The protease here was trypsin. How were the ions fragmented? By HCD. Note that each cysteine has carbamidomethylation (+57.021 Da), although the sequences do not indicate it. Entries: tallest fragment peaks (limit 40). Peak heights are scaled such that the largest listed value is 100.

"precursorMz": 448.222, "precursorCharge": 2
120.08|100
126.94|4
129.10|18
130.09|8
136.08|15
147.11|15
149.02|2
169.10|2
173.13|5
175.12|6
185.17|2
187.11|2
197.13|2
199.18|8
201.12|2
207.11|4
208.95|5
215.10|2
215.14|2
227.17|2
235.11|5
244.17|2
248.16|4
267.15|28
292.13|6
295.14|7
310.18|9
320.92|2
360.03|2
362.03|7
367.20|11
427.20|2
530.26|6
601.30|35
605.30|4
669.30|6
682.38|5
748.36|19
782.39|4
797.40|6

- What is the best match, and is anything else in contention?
    FFAYGYK - 99%

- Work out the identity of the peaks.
  Imm-F (120.08), y1-H2O (129.10), y1-NH3 (130.09), Imm-Y (136.08), y1 (147.11), int AY-CO (207.11), int AY (235.11), a2 (267.15), int AYG (292.13), b2 (295.14), y2 (310.18), y3 (367.20), y4 (530.26), y5 (601.30), y6 (748.36)

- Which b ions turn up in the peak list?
  b2.

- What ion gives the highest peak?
  The m/z 120.08 peak is Imm-F, meaning the immonium ion of phenylalanine.

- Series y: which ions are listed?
  y1, y2, y3, y4, y5 and y6.